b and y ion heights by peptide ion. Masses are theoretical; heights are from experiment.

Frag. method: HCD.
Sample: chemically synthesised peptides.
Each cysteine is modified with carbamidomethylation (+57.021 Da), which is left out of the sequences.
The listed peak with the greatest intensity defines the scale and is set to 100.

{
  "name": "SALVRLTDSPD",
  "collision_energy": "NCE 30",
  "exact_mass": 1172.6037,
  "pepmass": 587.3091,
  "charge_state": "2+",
  "peak_mz": [159.076, 231.098, 272.160, 318.130, 371.229, 428.748, 472.264, 508.275, 527.330, 640.414, 741.462, 803.389, 856.489, 902.458, 943.521, 1015.542],
  "rel": [10.0, 100.0, 10.0, 12.0, 2.0, 1.0, 2.0, 1.0, 5.0, 4.0, 8.0, 10.0, 32.0, 13.0, 65.0, 11.0],
  "ion": ["b2", "y2", "b3", "y3", "b4", "b8++", "b9++", "y9++", "b5", "b6", "b7", "y7", "b8", "y8", "b9", "y9"]
}

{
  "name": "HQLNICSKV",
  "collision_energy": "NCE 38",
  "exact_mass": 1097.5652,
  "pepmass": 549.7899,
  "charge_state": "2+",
  "peak_mz": [118.086, 246.181, 247.126, 266.125, 333.213, 379.209, 493.244, 606.328, 720.371, 766.366, 833.455, 853.398, 961.514],
  "rel": [5.0, 34.0, 4.0, 83.0, 15.0, 22.0, 100.0, 53.0, 9.0, 17.0, 15.0, 7.0, 7.0],
  "ion": ["y1", "y2", "y4++", "b2", "y3", "b3", "y4", "y5", "y6", "b6", "y7", "b7", "y8"]
}

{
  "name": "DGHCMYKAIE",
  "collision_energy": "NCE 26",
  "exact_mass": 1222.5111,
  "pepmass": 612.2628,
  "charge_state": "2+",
  "peak_mz": [148.060, 261.145, 310.115, 332.182, 446.676, 460.277, 470.145, 482.194, 526.239, 538.736, 554.749, 601.186, 623.340, 754.380, 764.249, 892.344, 914.411, 963.381, 1076.465],
  "rel": [34.0, 43.0, 31.0, 6.0, 14.0, 11.0, 14.0, 100.0, 54.0, 86.0, 17.0, 14.0, 8.0, 14.0, 36.0, 20.0, 28.0, 37.0, 9.0],
  "ion": ["y1", "y2", "b3", "y3", "b7++", "y4", "b4", "b8++", "y8++", "b9++", "y9++", "b5", "y5", "y6", "b6", "b7", "y7", "b8", "b9"]
}

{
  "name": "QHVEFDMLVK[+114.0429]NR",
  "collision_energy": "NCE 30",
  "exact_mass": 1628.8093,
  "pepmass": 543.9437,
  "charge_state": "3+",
  "peak_mz": [175.119, 266.125, 266.154, 289.162, 315.688, 365.193, 372.230, 378.669, 437.750, 494.236, 531.300, 630.368, 641.304, 743.452, 756.331, 874.493, 887.372, 989.520, 1000.456, 1099.524],
  "rel": [6.0, 5.0, 2.0, 18.0, 13.0, 4.0, 7.0, 4.0, 1.0, 4.0, 77.0, 100.0, 4.0, 42.0, 22.0, 6.0, 31.0, 2.0, 9.0, 2.0],
  "ion": ["y1", "b2", "y3++", "y2", "y4++", "b3", "y5++", "b6++", "y6++", "b4", "y3", "y4", "b5", "y5", "b6", "y6", "b7", "y7", "b8", "b9"]
}

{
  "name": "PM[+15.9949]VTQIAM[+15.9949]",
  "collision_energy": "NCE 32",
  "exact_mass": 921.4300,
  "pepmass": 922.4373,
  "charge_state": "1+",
  "peak_mz": [166.053, 237.090, 245.095, 344.164, 350.174, 445.212, 573.270, 579.281, 686.354, 757.391],
  "rel": [14.0, 19.0, 100.0, 91.0, 10.0, 25.0, 71.0, 7.0, 33.0, 9.0],
  "ion": ["y1", "y2", "b2", "b3", "y3", "b4", "b5", "y5", "b6", "b7"]
}

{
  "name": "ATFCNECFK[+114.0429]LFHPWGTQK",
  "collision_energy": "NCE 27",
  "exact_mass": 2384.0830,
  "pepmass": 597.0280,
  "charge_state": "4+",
  "peak_mz": [147.113, 173.092, 358.690, 427.219, 433.241, 500.754, 501.602, 554.945, 557.296, 597.959, 619.320, 635.974, 651.624, 678.365, 689.317, 716.373, 738.340, 751.899, 772.023, 831.914, 853.432, 896.435, 953.457, 1000.500, 1033.472],
  "rel": [7.0, 31.0, 30.0, 7.0, 5.0, 3.0, 6.0, 4.0, 17.0, 4.0, 5.0, 14.0, 6.0, 30.0, 64.0, 37.0, 100.0, 23.0, 15.0, 30.0, 9.0, 18.0, 42.0, 5.0, 17.0],
  "ion": ["y1", "b2", "y6++", "y7++", "y4", "y8++", "y11+++", "y12+++", "y9++", "y13+++", "y5", "y14+++", "b14+++", "y10++", "y15+++", "y6", "y16+++", "y11++", "y17+++", "y12++", "y7", "y13++", "y14++", "y8", "y15++"]
}

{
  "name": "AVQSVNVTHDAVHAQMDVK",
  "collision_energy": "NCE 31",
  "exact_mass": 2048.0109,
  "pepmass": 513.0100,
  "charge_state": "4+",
  "peak_mz": [147.113, 171.113, 246.181, 299.171, 361.208, 414.705, 417.536, 451.219, 464.239, 484.242, 492.249, 499.758, 522.256, 555.279, 557.271, 584.290, 611.315, 620.307, 625.801, 626.976, 676.325, 691.344, 725.859, 782.880, 828.403, 832.415, 875.931, 927.472, 998.509, 1051.517, 1113.536, 1250.595, 1351.642],
  "rel": [32.0, 34.0, 100.0, 7.0, 5.0, 10.0, 2.0, 3.0, 1.0, 4.0, 6.0, 4.0, 11.0, 4.0, 7.0, 8.0, 2.0, 8.0, 21.0, 2.0, 41.0, 20.0, 12.0, 30.0, 18.0, 10.0, 7.0, 4.0, 5.0, 2.0, 7.0, 2.0, 2.0],
  "ion": ["y1", "b2", "y2", "b3", "y3", "y7++", "y11+++", "y12+++", "y8++", "y13+++", "y4", "y9++", "y14+++", "y15+++", "y10++", "y16+++", "b12++", "y5", "y11++", "y17+++", "y12++", "y6", "y13++", "y14++", "y7", "y15++", "y16++", "y8", "y9", "b10", "y10", "y11", "y12"]
}

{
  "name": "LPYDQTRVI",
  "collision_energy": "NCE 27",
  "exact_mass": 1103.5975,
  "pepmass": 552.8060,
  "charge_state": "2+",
  "peak_mz": [211.144, 231.170, 374.207, 387.271, 437.725, 447.738, 487.259, 488.319, 489.234, 496.264, 616.378, 731.405, 874.442, 894.468, 991.521],
  "rel": [8.0, 1.0, 2.0, 2.0, 3.0, 2.0, 6.0, 4.0, 2.0, 100.0, 8.0, 18.0, 1.0, 29.0, 12.0],
  "ion": ["b2", "y2", "b3", "y3", "b7++", "y7++", "b8++", "y4", "b4", "y8++", "y5", "y6", "b7", "y7", "y8"]
}

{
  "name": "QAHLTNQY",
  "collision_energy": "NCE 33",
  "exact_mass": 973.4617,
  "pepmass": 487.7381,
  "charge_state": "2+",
  "peak_mz": [182.081, 276.150, 310.140, 333.172, 337.162, 388.190, 424.183, 450.246, 551.294, 665.337, 793.395],
  "rel": [100.0, 10.0, 5.0, 20.0, 56.0, 13.0, 3.0, 26.0, 28.0, 37.0, 13.0],
  "ion": ["y1", "b5++", "y2", "b6++", "b3", "y6++", "y3", "b4", "b5", "b6", "b7"]
}

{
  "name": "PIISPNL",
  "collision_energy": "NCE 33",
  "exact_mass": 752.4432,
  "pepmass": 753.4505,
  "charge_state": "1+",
  "peak_mz": [211.144, 246.145, 324.228, 343.198, 411.260, 430.230, 508.313, 543.314, 622.356],
  "rel": [56.0, 17.0, 25.0, 100.0, 36.0, 44.0, 4.0, 3.0, 3.0],
  "ion": ["b2", "y2", "b3", "y3", "b4", "y4", "b5", "y5", "b6"]
}